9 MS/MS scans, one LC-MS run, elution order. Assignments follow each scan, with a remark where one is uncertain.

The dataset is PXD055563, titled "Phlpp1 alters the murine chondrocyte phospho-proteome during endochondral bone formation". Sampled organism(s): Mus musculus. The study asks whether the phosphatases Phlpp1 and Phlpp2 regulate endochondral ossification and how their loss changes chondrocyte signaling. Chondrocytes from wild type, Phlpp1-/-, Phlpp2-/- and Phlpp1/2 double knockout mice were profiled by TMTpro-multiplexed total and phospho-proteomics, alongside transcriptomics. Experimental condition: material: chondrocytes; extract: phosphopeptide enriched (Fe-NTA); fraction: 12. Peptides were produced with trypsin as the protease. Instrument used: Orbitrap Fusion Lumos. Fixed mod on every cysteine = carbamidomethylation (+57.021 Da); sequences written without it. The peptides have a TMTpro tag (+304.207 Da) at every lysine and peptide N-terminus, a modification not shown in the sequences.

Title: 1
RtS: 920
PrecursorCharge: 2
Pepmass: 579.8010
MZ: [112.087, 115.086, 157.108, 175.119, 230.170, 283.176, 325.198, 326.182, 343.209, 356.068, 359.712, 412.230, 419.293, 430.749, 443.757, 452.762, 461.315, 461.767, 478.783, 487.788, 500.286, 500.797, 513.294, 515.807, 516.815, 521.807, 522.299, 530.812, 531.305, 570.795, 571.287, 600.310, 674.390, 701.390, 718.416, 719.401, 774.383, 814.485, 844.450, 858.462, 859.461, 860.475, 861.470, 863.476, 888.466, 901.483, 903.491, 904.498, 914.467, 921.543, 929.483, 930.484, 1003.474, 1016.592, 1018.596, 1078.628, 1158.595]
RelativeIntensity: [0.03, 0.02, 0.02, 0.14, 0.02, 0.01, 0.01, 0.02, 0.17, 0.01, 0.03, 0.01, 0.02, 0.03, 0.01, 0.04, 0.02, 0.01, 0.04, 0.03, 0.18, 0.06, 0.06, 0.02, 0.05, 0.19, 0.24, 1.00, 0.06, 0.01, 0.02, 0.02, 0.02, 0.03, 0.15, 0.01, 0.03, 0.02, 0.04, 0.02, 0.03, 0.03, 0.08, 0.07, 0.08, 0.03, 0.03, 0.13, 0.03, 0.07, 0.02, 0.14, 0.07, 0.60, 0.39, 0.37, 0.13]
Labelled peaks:
mz,ion
530.812,p-98^2
343.209,y3
718.416,b4-98
175.119,y1
1158.595,p
112.087,immonium R-17
359.712,b4-98^2
461.315,b1
571.287,p-17^2
326.182,y3-17
157.108,y1-18
600.310,y6-98
412.230,y4-98
570.795,p-18^2
325.198,y3-18
443.757,b6-98^2
Likeliest peptide: RSTS[Phospho]PAR (confidence 85%); alternatively RS[Phospho]TSPAR (confidence 10%)
The fragments leave the site open.
Theoretical neutral mass: 1157.5879 Da
Bond coverage: 3 of 6
Residues the ladder does not order: S2-S4, P5-A6

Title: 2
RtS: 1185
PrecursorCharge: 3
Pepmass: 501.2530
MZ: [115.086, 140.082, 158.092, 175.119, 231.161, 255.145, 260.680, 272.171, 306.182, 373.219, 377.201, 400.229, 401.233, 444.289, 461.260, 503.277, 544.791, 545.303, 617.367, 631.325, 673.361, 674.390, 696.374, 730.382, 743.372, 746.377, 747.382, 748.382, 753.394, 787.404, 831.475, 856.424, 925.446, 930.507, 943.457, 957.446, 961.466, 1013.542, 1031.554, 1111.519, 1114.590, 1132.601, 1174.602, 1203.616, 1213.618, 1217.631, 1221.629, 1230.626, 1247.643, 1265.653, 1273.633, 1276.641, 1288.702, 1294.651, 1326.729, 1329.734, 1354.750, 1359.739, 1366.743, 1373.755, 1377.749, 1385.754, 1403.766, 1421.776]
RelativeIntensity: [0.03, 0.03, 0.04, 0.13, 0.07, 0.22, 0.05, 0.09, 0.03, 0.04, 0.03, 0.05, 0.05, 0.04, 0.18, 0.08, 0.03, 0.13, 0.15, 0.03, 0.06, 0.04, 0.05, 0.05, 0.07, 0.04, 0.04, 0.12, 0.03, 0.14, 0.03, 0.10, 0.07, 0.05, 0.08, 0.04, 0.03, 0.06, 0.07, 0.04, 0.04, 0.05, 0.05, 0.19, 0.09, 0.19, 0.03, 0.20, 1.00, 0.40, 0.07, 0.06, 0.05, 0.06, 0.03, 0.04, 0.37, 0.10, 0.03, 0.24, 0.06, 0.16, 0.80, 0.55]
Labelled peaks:
mz,ion
255.145,y2-17
617.367,b3-98
787.404,y9
175.119,y1
545.303,y5
856.424,y10-98
272.171,y2
943.457,y11-98
1031.554,b9-98
231.161,b1^2
673.361,y7
1132.601,b10-98
730.382,y8
930.507,b8-98
957.446,b7
1111.519,b9-18
158.092,y1-17
674.390,b4-98
373.219,y3
Likeliest peptide: RSS[Phospho]GGGAATTPR (confidence 75%); alternatively RS[Phospho]SGGGAATTPR (confidence 25%)
The fragments leave the site open.

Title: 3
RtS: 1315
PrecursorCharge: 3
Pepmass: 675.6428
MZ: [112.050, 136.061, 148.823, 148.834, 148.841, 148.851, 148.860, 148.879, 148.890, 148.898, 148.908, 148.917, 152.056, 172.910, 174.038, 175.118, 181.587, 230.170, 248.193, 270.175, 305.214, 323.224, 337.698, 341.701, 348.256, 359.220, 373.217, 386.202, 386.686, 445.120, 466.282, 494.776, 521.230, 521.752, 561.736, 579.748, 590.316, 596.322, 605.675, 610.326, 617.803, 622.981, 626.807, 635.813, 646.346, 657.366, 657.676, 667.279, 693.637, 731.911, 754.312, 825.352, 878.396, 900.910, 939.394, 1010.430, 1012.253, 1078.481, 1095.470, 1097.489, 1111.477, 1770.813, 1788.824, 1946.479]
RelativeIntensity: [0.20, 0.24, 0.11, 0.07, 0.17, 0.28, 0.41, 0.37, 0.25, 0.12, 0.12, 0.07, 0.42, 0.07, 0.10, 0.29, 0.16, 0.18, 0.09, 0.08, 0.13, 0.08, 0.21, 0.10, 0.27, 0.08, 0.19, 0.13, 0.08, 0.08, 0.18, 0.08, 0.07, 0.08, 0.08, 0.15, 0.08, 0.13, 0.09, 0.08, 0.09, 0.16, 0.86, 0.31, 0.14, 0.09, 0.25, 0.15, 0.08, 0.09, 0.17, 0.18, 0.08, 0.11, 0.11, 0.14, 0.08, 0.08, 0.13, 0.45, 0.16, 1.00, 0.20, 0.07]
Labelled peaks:
mz,ion
175.118,y1
337.698,b4-98^2
373.217,b5-98^2
825.352,y8
754.312,y7
1111.477,y11
667.279,y6
1010.430,y10
305.214,intact tag
939.394,y9
494.776,b8-98^2
386.686,b4^2
Likeliest peptide: GRSS[Phospho]AATANASSASCSR (confidence 70%); alternatively GRS[Phospho]SAATANASSASCSR (confidence 25%)
The fragments leave the site open.

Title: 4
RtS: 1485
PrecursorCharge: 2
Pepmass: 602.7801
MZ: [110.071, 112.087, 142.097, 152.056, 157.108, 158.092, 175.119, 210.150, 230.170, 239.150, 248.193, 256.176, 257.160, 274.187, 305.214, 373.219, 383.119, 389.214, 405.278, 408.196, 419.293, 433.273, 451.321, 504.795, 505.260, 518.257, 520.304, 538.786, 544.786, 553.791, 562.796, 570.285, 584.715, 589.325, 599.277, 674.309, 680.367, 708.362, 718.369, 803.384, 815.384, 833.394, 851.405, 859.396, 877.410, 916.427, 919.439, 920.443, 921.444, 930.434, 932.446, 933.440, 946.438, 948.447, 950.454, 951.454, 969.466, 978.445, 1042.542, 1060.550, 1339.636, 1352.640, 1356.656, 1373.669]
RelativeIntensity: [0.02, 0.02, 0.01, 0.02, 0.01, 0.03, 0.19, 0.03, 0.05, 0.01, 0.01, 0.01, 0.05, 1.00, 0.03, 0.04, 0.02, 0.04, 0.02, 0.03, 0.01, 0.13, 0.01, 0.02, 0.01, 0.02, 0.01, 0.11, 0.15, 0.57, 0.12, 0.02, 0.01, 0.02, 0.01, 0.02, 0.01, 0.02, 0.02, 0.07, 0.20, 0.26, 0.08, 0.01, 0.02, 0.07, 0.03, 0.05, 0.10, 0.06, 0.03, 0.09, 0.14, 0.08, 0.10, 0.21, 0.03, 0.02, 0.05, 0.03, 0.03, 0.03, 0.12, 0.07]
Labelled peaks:
mz,ion
274.187,y2
553.791,p-98^2
833.394,b5-98
175.119,y1
433.273,b1
257.160,y2-17
389.214,y3
305.214,intact tag
158.092,y1-17
718.369,b4-98
589.325,b3-98
112.087,immonium R-17
518.257,y4
405.278,a1
674.309,y6-98
256.176,y2-18
520.304,b2
157.108,y1-18
Likeliest peptide: QSS[Phospho]EDVR (confidence 95%)
Theoretical neutral mass: 1203.5457 Da
Bond coverage: 6 of 6
Residues the ladder does not order: none

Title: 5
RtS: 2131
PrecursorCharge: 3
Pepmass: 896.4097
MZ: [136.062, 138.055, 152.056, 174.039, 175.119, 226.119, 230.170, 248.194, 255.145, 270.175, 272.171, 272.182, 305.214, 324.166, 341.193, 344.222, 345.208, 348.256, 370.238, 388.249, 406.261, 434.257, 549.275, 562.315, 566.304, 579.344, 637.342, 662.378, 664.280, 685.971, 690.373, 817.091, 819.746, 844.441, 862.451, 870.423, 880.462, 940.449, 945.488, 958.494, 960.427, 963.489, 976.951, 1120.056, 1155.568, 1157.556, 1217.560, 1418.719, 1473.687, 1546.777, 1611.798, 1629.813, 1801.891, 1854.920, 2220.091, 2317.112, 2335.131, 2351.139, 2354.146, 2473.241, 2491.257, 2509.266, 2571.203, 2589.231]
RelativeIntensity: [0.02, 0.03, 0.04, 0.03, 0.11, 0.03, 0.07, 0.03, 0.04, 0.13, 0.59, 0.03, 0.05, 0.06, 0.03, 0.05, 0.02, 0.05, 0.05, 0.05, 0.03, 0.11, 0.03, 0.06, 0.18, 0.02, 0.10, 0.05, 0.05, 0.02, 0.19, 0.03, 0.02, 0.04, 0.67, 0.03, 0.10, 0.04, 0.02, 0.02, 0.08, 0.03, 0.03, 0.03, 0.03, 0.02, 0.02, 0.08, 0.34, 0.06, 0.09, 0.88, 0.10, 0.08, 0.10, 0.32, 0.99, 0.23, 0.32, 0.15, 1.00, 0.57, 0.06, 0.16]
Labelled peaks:
mz,ion
1629.813,b12-98
862.451,y8-98
272.171,y2
690.373,b3
566.304,y5-98
175.119,y1
434.257,b1
637.342,y6-98
1418.719,b10
960.427,y8
1854.920,b14-98
562.315,b2
1546.777,b11
305.214,intact tag
662.378,a3
664.280,y5
255.145,y2-17
406.261,a1
976.951,b14^2
963.489,b15-98^2
341.193,y3-98
Likeliest peptide: EQQPTSASERQT[Phospho]PQAPQS[Phospho]PR (confidence 95%)
Theoretical neutral mass: 2686.2074 Da
Bond coverage: 10 of 19
Residues the ladder does not order: P4-R10, P13-Q14, P16-S18

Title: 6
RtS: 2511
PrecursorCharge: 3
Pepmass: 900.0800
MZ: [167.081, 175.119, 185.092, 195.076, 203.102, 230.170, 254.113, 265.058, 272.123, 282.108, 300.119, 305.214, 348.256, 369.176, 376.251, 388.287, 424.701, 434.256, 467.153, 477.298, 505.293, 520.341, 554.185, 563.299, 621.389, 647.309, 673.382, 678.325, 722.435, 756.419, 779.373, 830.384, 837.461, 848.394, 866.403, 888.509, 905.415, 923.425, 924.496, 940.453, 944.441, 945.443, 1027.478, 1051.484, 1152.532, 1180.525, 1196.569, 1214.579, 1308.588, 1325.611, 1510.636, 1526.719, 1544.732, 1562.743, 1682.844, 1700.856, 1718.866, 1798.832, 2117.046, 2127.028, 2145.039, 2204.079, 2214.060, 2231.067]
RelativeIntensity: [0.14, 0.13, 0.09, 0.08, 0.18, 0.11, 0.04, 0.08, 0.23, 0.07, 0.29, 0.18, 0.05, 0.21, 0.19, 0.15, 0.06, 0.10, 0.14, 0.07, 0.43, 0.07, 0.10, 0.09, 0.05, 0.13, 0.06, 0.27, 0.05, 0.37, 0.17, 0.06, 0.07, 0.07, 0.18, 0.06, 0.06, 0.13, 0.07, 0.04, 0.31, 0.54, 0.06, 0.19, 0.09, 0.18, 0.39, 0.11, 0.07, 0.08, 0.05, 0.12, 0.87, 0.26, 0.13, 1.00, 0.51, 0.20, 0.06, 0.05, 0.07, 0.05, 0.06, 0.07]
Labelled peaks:
mz,ion
678.325,b3
272.123,y3-98
369.176,y4-98
1051.484,b7
305.214,intact tag
203.102,y2
1180.525,b8
866.403,b5
779.373,b4
467.153,y4
923.425,b6
434.256,b1
554.185,y5
563.299,b2
1152.532,a8
185.092,y2-18
848.394,b5-18
2145.039,b14
1308.588,b9
2214.060,b15-18
888.509,y6-98
905.415,b6-18
2117.046,a14
1510.636,b11
722.435,int(TTKS)
621.389,int(TKS)
2127.028,b14-18
Likeliest peptide: EEDTSGQEQSDTTKSPS[Phospho]PS (confidence 85%); alternatively EEDTSGQEQSDTTKS[Phospho]PSPS (confidence 15%)
The fragments leave the site open.
Theoretical neutral mass: 2697.2151 Da
Bond coverage: 13 of 18
Residues the ladder does not order: S10-D11, T12-K14, P16-S17, P18-S19

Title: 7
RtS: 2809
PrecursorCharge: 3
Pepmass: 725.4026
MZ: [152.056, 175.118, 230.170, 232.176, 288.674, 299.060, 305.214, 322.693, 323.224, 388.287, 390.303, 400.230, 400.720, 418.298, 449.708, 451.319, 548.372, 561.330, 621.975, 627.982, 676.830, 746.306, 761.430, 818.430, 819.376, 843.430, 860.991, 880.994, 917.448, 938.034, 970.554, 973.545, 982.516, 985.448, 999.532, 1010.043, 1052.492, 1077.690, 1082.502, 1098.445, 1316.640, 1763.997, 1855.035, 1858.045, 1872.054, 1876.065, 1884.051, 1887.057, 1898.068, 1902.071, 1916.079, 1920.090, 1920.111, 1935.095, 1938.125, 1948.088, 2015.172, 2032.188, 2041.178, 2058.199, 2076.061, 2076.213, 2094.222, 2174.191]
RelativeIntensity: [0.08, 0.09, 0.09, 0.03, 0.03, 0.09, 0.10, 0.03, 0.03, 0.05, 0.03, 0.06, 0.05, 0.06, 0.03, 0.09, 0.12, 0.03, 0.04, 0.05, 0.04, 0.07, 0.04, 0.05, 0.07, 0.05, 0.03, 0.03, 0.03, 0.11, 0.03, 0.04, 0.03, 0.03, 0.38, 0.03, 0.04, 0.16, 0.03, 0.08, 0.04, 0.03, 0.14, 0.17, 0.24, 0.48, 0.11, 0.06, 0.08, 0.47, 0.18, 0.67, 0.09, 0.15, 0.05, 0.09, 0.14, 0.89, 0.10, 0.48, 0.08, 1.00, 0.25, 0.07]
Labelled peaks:
mz,ion
999.532,y9
1077.690,b5-98
305.214,intact tag
175.118,y1
2174.191,p
418.298,b1
400.230,y3
390.303,a1
Likeliest peptide: LKGTS[Phospho]PSSATRPQR (confidence 85%)
Theoretical neutral mass: 2173.1866 Da
Bond coverage: 4 of 13
Residues the ladder does not order: K2-S5, P6-R11, P12-Q13

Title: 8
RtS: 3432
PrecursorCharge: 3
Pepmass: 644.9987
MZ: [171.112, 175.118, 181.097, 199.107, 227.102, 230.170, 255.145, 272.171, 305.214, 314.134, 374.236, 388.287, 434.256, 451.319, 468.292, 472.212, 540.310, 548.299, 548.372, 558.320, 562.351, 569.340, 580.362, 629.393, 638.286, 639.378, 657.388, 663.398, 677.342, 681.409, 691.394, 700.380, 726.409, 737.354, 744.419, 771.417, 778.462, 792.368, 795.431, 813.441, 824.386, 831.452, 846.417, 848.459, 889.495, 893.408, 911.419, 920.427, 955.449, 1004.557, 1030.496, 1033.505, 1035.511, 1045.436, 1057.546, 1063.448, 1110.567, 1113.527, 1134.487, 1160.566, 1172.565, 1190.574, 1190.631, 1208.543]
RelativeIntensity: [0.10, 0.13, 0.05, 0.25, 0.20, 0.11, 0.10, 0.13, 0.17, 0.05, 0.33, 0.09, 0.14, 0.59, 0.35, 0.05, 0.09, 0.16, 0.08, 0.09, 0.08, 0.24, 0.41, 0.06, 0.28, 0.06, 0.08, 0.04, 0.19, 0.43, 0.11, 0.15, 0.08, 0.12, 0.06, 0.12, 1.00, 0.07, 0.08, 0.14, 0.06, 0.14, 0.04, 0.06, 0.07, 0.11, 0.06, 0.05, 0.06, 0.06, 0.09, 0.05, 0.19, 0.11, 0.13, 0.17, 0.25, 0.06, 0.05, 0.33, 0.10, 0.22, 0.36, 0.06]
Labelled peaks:
mz,ion
778.462,y4
451.319,y1
681.409,y3
580.362,y2
638.286,b3-18
305.214,intact tag
831.452,b6-98
1057.546,b8-98
737.354,b4-18
558.320,b3-98
657.388,b4-98
562.351,y2-18
889.495,y5-18
1004.557,y6
911.419,b6-18
824.386,b5-18
744.419,b5-98
472.212,b1
314.134,int(SPE)
663.398,y3-18
Likeliest peptide: S[Phospho]PSVSSPEPTEK (confidence 99%)
Theoretical neutral mass: 1931.9738 Da
Bond coverage: 6 of 11
Residues the ladder does not order: P2-S6, P7-E8

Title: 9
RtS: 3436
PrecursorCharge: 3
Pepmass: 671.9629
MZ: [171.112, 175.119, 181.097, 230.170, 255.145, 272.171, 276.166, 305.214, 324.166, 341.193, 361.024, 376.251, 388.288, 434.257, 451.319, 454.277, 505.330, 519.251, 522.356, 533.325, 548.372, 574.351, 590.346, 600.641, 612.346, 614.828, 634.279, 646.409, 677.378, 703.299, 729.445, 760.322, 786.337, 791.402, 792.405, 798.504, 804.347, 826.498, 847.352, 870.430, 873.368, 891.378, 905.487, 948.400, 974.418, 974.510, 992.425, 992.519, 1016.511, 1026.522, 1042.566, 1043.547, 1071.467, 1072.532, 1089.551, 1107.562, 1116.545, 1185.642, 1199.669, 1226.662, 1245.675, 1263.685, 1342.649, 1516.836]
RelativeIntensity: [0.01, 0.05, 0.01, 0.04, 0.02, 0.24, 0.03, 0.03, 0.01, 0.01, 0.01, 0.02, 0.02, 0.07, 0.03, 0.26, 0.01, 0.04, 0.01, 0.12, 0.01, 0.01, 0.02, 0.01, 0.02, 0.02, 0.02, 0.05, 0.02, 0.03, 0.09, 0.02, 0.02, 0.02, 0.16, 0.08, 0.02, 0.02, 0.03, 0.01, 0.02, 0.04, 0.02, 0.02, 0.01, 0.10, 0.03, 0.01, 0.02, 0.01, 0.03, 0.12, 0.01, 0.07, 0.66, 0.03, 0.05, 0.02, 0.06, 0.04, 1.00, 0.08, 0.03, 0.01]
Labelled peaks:
mz,ion
533.325,b2
729.445,b4-98
434.257,b1
175.119,y1
646.409,b3
891.378,y8-98
519.251,y4
276.166,y2
305.214,intact tag
703.299,y6-98
992.425,y9-98
804.347,y7-98
826.498,b5-98
634.279,y5
505.330,a2
Likeliest peptide: EVLT[Phospho]PTSTS[Phospho]DNETR (confidence 65%); alternatively EVLT[Phospho]PTST[Phospho]SDNETR (confidence 15%); alternatively EVLT[Phospho]PTS[Phospho]TSDNETR (confidence 10%)
The fragments leave the site open.